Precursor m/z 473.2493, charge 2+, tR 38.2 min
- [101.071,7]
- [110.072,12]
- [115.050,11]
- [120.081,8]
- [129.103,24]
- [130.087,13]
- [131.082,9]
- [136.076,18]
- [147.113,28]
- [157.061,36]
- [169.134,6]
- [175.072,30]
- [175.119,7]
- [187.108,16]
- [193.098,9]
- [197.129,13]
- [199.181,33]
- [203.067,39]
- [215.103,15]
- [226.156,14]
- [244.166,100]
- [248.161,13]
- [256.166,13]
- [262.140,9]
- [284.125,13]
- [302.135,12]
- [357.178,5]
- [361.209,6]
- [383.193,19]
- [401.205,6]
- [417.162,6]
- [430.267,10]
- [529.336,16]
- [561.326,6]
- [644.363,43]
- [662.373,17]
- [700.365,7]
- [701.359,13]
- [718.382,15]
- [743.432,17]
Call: SDVDVSVPK
Chance of being right: 99%
Formula: C40H68N10O16
Monoisotopic mass: 944.4815 Da
Precursor error: +2.7 ppm
Explained intensity: 63%
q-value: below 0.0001
Observed mass: 944.484 Da
Order not shown by the fragments: S1-D2, S6-V7
What each peak is:
129.103 y1-H2O
130.087 y1-NH3
147.113 y1
169.134 internal VP-CO
175.072 a2
187.108 internal VS
197.129 internal VP
203.067 b2
215.103 internal DV
226.156 y2-H2O
244.166 y2
256.166 y5-H2O 2+
284.125 b3-H2O
302.135 b3
401.205 internal VDVS
417.162 b4
430.267 y4
529.336 y5
644.363 y6
743.432 y7

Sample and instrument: The sample was prepared from Danio rerio. The enzyme used for digestion was trypsin. The technique used to fragment the peptides was HCD.